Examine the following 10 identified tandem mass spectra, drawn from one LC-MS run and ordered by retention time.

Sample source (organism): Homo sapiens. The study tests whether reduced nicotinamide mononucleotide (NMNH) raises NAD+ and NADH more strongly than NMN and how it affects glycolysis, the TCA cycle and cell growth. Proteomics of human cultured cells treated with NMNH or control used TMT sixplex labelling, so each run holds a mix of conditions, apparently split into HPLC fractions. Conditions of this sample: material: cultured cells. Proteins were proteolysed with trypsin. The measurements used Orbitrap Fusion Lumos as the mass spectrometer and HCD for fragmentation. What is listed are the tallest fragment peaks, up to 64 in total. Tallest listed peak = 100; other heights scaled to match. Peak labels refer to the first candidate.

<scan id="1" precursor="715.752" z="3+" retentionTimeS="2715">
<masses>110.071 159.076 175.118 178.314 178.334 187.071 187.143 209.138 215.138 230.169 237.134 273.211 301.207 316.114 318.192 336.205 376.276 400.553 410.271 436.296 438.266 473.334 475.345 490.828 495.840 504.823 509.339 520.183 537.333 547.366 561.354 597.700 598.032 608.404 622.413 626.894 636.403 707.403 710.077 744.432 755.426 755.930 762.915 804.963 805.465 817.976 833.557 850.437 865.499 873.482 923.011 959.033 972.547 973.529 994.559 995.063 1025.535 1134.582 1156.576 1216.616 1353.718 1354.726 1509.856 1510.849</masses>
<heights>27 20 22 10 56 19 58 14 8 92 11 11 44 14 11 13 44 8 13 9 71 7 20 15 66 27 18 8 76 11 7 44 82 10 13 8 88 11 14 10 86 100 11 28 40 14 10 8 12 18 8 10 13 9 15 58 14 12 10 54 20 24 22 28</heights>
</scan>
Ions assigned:
y1: 376.276
y2: 475.345
y5^2: 495.840
y9: 1509.856
y9^2: 755.426
y10^2: 804.963
b1: 301.207
b2: 438.266
b3: 537.333
b4: 636.403
a1: 273.211
a2: 410.271
a3: 509.339
a4: 608.404
prec-NH3^3: 710.077
internal HVV: 336.205
internal PC(cam)FD: 520.183
Imm-H: 110.071
tag ion: 230.169
y9^2 iso1: 755.930
y10^2 iso1: 805.465
y9 iso1: 1510.849
Candidates:
1. (tmt)-AHVVPC(cam)FDASK(tmt)VK(tmt)	secure
Formula: C89[13C]12H164N21[15N]3O24S; Matched intensity: 53%; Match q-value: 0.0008

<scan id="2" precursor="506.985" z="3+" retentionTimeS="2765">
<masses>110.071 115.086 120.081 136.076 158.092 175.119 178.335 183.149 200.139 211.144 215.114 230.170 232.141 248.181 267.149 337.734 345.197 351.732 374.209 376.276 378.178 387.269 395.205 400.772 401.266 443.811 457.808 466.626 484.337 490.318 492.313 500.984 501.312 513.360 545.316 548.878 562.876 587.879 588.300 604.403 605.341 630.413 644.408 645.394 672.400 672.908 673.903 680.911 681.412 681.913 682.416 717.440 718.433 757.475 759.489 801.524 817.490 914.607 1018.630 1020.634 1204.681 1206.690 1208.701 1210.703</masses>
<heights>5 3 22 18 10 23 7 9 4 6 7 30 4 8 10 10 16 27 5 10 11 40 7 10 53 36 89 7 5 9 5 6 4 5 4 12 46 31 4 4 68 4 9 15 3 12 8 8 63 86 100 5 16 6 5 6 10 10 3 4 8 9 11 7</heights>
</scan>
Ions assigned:
y1: 175.119
y2: 232.141
y3: 395.205
y5: 605.341
y7: 817.490
y8^2: 587.879
b1: 345.197
b2^2: 351.732
b3: 801.524
b3^2: 401.266
b4: 914.607
b4^2: 457.808
b6^2: 562.876
b7^2: 644.408
y1-NH3: 158.092
y2-NH3: 215.114
y3-NH3: 378.178
prec-H2O^3: 500.984
prec-NH3^3: 501.312
internal IP-CO: 183.149
internal IP: 211.144
internal PLY: 374.209
Imm-Y: 136.076
tag ion: 230.170
Candidates:
1. (tmt)-DK(tmt)VIPLYGR	secure
Formula: C65[13C]8H121N15[15N]2O17; Matched intensity: 46%; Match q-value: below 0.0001

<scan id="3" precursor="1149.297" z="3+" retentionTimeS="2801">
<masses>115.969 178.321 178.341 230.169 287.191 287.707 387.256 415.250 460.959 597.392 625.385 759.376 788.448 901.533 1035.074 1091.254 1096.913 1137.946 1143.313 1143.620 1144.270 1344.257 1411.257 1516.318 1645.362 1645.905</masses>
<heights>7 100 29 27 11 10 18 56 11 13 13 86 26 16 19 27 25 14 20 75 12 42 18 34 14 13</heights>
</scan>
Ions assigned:
y7: 759.376
y14^2: 1035.074
y20^2: 1411.257
y22^2: 1516.318
b1: 287.191
b2: 415.250
b4: 625.385
b5: 788.448
b6: 901.533
b17^2: 1344.257
a2: 387.256
a4: 597.392
prec-NH3^3: 1143.620
tag ion: 230.169
Candidates:
1. (tmt)-GQPIYIQFSNHK(tmt)ELK(tmt)TDSSPNQAR	probable
Formula: C144[13C]12H248N39[15N]3O45; Matched intensity: 62%; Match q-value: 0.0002

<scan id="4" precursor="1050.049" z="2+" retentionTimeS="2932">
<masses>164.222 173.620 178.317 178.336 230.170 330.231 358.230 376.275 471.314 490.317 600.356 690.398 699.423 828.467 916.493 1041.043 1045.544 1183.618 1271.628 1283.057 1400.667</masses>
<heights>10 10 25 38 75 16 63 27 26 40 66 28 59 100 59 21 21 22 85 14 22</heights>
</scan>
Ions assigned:
y1: 376.275
y2: 490.317
y4: 690.398
y6: 916.493
y7: 1045.544
y9: 1271.628
y10: 1400.667
b1: 358.230
b2: 471.314
b3: 600.356
b4: 699.423
b5: 828.467
b8: 1183.618
a1: 330.231
prec-H2O^2: 1041.043
tag ion: 230.170
Candidates:
1. (tmt)-QLEVEPEEPEAENK(tmt)	secure
Formula: C85[13C]8H149N19[15N]2O33; Matched intensity: 88%; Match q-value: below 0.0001

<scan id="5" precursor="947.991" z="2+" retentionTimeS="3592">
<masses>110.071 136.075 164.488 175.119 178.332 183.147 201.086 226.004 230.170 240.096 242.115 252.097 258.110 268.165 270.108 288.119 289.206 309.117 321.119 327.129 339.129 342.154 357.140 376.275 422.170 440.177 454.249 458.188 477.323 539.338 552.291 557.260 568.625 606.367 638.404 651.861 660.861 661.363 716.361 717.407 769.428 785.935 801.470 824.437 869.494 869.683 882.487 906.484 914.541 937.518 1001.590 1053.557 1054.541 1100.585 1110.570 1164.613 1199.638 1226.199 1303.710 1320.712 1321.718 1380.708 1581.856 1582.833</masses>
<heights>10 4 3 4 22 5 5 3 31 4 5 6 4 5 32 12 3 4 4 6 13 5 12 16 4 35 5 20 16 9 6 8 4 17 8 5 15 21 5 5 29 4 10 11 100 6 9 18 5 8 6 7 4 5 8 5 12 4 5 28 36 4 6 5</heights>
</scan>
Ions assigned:
y1: 376.275
y2: 477.323
y3: 606.367
y4: 769.428
y5: 906.484
y6: 1053.557
y7: 1110.570
y9: 1320.712
y9^2: 660.861
b2: 201.086
b3: 288.119
y9-H2O^2: 651.861
b3-H2O: 270.108
b4-H2O: 357.140
b5-H2O: 458.188
b6-H2O: 557.260
internal PLG: 268.165
internal GFH: 342.154
internal PLGFH: 552.291
Imm-H: 110.071
Imm-Y: 136.075
tag ion: 230.170
y9^2 iso1: 661.363
y9 iso1: 1321.718
Candidates:
1. (ac)-ASSSTVPLGFHYETK(tmt)	secure
Formula: C83[13C]4H132N19[15N]O27; Matched intensity: 50%; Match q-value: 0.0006

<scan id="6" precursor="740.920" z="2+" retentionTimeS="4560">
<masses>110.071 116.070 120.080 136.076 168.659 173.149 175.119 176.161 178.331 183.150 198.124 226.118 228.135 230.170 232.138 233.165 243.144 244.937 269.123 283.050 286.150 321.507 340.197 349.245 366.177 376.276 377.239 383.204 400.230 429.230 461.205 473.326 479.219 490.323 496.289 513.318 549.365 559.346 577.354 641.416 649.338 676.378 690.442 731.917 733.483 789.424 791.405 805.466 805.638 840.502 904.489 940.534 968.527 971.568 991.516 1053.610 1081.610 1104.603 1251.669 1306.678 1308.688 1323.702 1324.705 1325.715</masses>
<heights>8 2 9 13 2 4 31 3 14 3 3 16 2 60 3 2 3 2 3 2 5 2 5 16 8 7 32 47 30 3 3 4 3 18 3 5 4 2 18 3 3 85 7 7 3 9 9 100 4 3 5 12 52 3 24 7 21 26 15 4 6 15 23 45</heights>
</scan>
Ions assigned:
y1: 175.119
y3: 400.230
y4: 513.318
y5: 676.378
y6: 791.405
y7: 904.489
y8: 991.516
y9: 1104.603
b1: 377.239
b2: 490.323
b3: 577.354
b4: 690.442
b5: 805.466
b6: 968.527
b7: 1081.610
y2-NH3: 286.150
y3-NH3: 383.204
y4-NH3: 496.289
b3-H2O: 559.346
a1: 349.245
a3: 549.365
a6: 940.534
prec-H2O^2: 731.917
internal PQ-CO: 198.124
internal PQ: 226.118
Imm-F: 120.080
Imm-Y: 136.076
tag ion: 230.170
Candidates:
1. (tmt)-FLSLDYIPQR	secure
Formula: C67[13C]4H110N15[15N]O18; Matched intensity: 74%; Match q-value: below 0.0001

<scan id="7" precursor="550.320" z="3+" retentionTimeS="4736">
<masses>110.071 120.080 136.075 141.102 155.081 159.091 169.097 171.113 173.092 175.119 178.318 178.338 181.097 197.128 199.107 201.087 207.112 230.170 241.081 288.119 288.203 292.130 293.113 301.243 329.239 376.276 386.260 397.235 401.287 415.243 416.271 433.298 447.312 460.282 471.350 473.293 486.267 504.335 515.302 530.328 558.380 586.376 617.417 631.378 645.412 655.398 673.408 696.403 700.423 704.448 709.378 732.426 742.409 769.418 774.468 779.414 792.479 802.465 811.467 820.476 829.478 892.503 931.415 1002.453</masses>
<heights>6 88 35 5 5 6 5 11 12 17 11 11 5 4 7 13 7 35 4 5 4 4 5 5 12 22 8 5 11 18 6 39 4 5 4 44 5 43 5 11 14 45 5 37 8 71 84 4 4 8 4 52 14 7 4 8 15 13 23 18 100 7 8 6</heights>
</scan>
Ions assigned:
y1: 175.119
y2: 288.203
y3: 401.287
y4: 530.328
y5: 631.378
y6: 732.426
y7: 829.478
y7^2: 415.243
b1: 329.239
b2: 416.271
b3: 473.293
b4: 586.376
b5: 673.408
b6: 820.476
y7-H2O: 811.467
b5-H2O: 655.398
b6-H2O: 802.465
a1: 301.243
a4: 558.380
a5: 645.412
a6: 792.479
internal GI: 171.113
internal PT-H2O: 181.097
internal PT: 199.107
Imm-F: 120.080
tag ion: 230.170
Candidates:
1. (tmt)-VSGISFPTTELLR	secure
Formula: C72[13C]4H126N17[15N]O22; Matched intensity: 68%; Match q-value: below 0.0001

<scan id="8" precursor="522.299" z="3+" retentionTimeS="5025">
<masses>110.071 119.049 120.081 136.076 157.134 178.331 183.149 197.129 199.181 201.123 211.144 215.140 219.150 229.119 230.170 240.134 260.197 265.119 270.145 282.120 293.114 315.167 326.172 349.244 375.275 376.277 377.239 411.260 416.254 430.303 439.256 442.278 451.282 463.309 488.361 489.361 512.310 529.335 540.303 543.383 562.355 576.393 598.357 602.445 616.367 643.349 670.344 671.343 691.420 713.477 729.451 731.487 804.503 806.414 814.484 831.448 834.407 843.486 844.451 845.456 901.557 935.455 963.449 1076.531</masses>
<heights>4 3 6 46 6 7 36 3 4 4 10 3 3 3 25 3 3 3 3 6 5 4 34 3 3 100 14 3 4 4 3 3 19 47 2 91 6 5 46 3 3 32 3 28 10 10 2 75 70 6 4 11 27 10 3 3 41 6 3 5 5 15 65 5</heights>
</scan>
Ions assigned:
y1: 376.277
y2: 489.361
y3: 602.445
y4: 731.487
b1: 377.239
b2: 540.303
b3: 671.343
b4: 834.407
b5: 963.449
b6: 1076.531
y4-H2O: 713.477
a1: 349.244
a2: 512.310
a3: 643.349
a4: 806.414
a5: 935.455
internal YE-CO: 265.119
internal YE: 293.114
Imm-F: 120.081
Imm-Y: 136.076
tag ion: 230.170
Candidates:
1. (tmt)-FYMYEILK(tmt)	probable
Formula: C71[13C]8H119N11[15N]2O17S; Matched intensity: 60%; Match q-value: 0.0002

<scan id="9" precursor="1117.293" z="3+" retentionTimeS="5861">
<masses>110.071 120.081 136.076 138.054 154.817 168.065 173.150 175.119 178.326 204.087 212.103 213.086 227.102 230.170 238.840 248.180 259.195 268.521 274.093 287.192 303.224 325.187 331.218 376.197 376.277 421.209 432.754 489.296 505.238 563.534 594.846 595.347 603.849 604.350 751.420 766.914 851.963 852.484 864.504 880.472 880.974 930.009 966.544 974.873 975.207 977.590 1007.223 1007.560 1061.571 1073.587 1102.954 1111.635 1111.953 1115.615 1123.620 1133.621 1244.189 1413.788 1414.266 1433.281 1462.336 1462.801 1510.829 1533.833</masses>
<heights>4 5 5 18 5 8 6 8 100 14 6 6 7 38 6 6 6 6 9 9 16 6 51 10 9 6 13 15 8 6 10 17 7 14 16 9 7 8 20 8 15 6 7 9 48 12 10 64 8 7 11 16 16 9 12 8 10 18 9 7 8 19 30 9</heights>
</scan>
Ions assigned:
y1: 175.119
y4: 376.197
y5: 505.238
y9: 1133.621
y13^2: 766.914
y15^2: 851.963
y16^2: 880.472
y17^2: 930.009
y27^3: 974.873
y28^3: 1007.223
b1: 331.218
b5: 751.420
b6: 864.504
b7: 977.590
y9-H2O: 1115.615
y19-NH3^2: 1007.560
a1: 303.224
prec-NH3^3: 1111.635
internal PPPE: 421.209
tag ion: 230.170
y16^2 iso1: 880.974
Candidates:
1. (tmt)-TPPPELLQTLTAVGGIGQLTAAK(tmt)EESGGR	probable
Formula: C141[13C]8H251N37[15N]2O47; Matched intensity: 39%; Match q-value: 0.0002

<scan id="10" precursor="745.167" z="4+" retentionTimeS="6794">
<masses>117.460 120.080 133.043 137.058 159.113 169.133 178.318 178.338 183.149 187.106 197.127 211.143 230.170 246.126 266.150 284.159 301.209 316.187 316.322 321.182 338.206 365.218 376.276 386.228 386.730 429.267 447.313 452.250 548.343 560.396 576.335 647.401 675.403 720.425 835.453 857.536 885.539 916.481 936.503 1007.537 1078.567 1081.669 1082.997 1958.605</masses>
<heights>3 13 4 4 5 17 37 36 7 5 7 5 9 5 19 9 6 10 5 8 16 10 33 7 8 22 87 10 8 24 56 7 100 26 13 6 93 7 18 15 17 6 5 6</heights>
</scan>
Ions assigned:
y1: 376.276
y2: 447.313
y3: 560.396
y4: 720.425
y5: 835.453
y6: 936.503
y7: 1007.537
y8: 1078.567
b1: 301.209
b2: 429.267
b3: 576.335
b4: 675.403
b6: 885.539
b8: 1081.669
a3: 548.343
internal VS-CO: 159.113
internal VP-CO: 169.133
internal PL-CO: 183.149
internal VS: 187.106
internal VP: 197.127
internal PL: 211.143
internal PVS-H2O: 266.150
internal PVS: 284.159
Imm-F: 120.080
Imm-C(cam): 133.043
tag ion: 230.170
Candidates:
1. (tmt)-AQFVPLPVSVSVEFAVAATDC(cam)IAK(tmt)	secure
Formula: C131[13C]8H223N29[15N]2O38S; Matched intensity: 77%; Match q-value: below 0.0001